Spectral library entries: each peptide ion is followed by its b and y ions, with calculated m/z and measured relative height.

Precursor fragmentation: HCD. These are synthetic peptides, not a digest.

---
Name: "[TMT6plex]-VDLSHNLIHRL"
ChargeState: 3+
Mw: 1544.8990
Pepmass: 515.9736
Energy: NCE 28
peaks:
- [391.224, 50, "b5++"]
- [425.262, 25, "y3"]
- [444.266, 25, "b2"]
- [448.245, 100, "b6++"]
- [504.787, 75, "b7++"]
- [538.346, 50, "y4"]
- [644.382, 50, "b4"]
- [651.430, 25, "y5"]
- [765.473, 50, "y6"]

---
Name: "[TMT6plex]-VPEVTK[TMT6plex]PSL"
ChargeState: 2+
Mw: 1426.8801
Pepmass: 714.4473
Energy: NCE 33
peaks:
- [316.187, 6, "y3"]
- [329.239, 100, "b1"]
- [550.332, 6, "y8++"]
- [555.334, 4, "b3"]
- [556.858, 20, "b6++"]
- [648.900, 3, "b8++"]
- [654.402, 2, "b4"]
- [673.445, 4, "y4"]
- [755.450, 2, "b5"]
- [774.492, 5, "y5"]
- [873.561, 4, "y6"]
- [1099.656, 41, "y8"]

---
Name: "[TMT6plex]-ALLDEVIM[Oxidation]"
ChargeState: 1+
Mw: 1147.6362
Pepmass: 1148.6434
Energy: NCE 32
peaks:
- [166.053, 2, "y1"]
- [279.137, 3, "y2"]
- [301.207, 18, "b1"]
- [414.291, 31, "b2"]
- [527.375, 27, "b3"]
- [642.402, 77, "b4"]
- [771.445, 100, "b5"]
- [870.513, 94, "b6"]
- [983.597, 42, "b7"]

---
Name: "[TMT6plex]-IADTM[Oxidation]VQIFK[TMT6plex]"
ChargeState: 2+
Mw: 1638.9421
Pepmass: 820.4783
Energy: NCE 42
peaks:
- [343.254, 71, "b1"]
- [376.276, 67, "y1"]
- [414.291, 42, "b2"]
- [523.344, 61, "y2"]
- [529.318, 100, "b3"]
- [630.366, 37, "b4"]
- [636.428, 26, "y3"]
- [764.487, 18, "y4"]
- [777.401, 8, "b5"]
- [863.555, 10, "y5"]
- [876.470, 3, "b6"]
- [1004.528, 2, "b7"]

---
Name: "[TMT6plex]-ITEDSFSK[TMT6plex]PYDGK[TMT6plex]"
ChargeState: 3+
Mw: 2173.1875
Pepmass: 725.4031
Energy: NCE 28
peaks:
- [343.254, 23, "b1"]
- [376.276, 5, "y1"]
- [404.724, 4, "y5++"]
- [433.297, 88, "y2"]
- [444.302, 5, "b2"]
- [548.324, 6, "y3"]
- [573.345, 5, "b3"]
- [583.353, 11, "y6++"]
- [626.869, 9, "y7++"]
- [683.885, 100, "b8++"]
- [688.371, 43, "b4"]
- [700.403, 5, "y8++"]
- [743.919, 79, "y9++"]
- [801.432, 10, "y10++"]
- [808.440, 47, "y5"]
- [813.943, 6, "b10++"]
- [865.954, 5, "y11++"]
- [871.456, 96, "b11++"]
- [916.478, 27, "y12++"]
- [922.472, 3, "b6"]

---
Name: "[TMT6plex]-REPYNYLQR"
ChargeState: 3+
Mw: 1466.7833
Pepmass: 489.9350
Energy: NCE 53
peaks:
- [175.119, 100, "y1"]
- [193.639, 67, "b1++"]
- [258.161, 15, "b2++"]
- [303.178, 26, "y2"]
- [306.687, 15, "b3++"]
- [386.271, 16, "b1"]
- [388.219, 13, "b4++"]
- [416.262, 23, "y3"]
- [445.240, 43, "b5++"]
- [515.314, 5, "b2"]
- [526.772, 1, "b6++"]
- [579.325, 12, "y4"]
- [612.367, 2, "b3"]
- [693.368, 10, "y5"]
- [775.430, 3, "b4"]
- [856.431, 4, "y6"]
- [889.473, 9, "b5"]
- [953.484, 4, "y7"]

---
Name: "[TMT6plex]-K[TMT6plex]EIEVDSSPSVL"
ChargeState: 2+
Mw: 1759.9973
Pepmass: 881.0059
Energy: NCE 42
peaks:
- [132.102, 1, "y1"]
- [231.170, 9, "y2"]
- [318.202, 1, "y3"]
- [586.850, 100, "b6++"]
- [587.428, 9, "b1"]
- [630.366, 30, "b7++"]
- [673.882, 19, "b8++"]
- [716.471, 16, "b2"]
- [765.924, 2, "b10++"]
- [829.555, 7, "b3"]
- [958.597, 15, "b4"]
- [1057.666, 5, "b5"]
- [1172.693, 17, "b6"]
- [1259.725, 5, "b7"]
- [1346.757, 3, "b8"]

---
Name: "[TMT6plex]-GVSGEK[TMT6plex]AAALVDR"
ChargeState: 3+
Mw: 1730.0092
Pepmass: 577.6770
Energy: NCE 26
peaks:
- [175.119, 56, "y1"]
- [536.837, 12, "y8++"]
- [615.366, 12, "b9++"]
- [671.908, 19, "b10++"]
- [673.385, 6, "y11++"]
- [721.443, 12, "b11++"]
- [778.956, 100, "b12++"]

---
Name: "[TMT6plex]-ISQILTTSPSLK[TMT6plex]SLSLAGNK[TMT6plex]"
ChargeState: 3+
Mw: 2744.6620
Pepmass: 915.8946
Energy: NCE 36
peaks:
- [343.254, 97, "b1"]
- [376.276, 42, "y1"]
- [430.286, 42, "b2"]
- [490.319, 16, "y2"]
- [547.340, 68, "y3"]
- [558.345, 94, "b3"]
- [618.377, 71, "y4"]
- [671.429, 100, "b4"]
- [688.437, 32, "y9++"]
- [731.461, 32, "y5"]
- [744.979, 16, "y10++"]
- [784.513, 74, "b5"]
- [788.495, 3, "y11++"]
- [818.493, 74, "y6"]
- [837.022, 100, "y12++"]
- [864.537, 65, "b12++"]
- [880.538, 55, "y13++"]
- [885.561, 45, "b6"]
- [908.053, 55, "b13++"]
- [931.062, 42, "y14++"]
- [931.577, 58, "y7"]
- [964.595, 39, "b14++"]
- [981.585, 74, "y15++"]
- [986.608, 29, "b7"]
- [1008.111, 52, "b15++"]
- [1018.609, 71, "y8"]
- [1038.127, 97, "y16++"]
- [1064.653, 26, "b16++"]
- [1073.640, 39, "b8"]
- [1094.669, 39, "y17++"]
- [1100.172, 35, "b17++"]
- [1128.683, 10, "b18++"]
- [1158.699, 16, "y18++"]
- [1185.704, 16, "b19++"]
- [1202.215, 87, "y19++"]
- [1257.725, 13, "b10"]
- [1370.809, 6, "b11"]
- [1375.867, 19, "y9"]
- [1488.951, 3, "y10"]
- [1575.983, 6, "y11"]
- [1673.036, 26, "y12"]
- [1760.068, 10, "y13"]
- [1861.116, 6, "y14"]
- [1962.164, 3, "y15"]

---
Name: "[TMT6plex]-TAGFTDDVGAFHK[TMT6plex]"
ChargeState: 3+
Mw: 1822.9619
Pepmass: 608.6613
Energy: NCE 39
peaks:
- [257.171, 87, "y2++"]
- [330.705, 25, "y3++"]
- [331.218, 16, "b1"]
- [366.224, 9, "y4++"]
- [376.276, 100, "y1"]
- [394.734, 23, "y5++"]
- [402.255, 12, "b2"]
- [444.269, 14, "y6++"]
- [459.276, 28, "b3"]
- [501.782, 3, "y7++"]
- [513.335, 81, "y2"]
- [559.296, 1, "y8++"]
- [606.345, 45, "b4"]
- [660.403, 30, "y3"]
- [707.393, 9, "b5"]
- [731.440, 9, "y4"]
- [788.462, 30, "y5"]
- [822.419, 18, "b6"]
- [887.530, 3, "y6"]
- [937.446, 75, "b7"]
- [1002.557, 2, "y7"]
- [1036.515, 6, "b8"]
- [1093.536, 14, "b9"]
- [1117.584, 2, "y8"]
- [1164.573, 11, "b10"]
- [1311.642, 3, "b11"]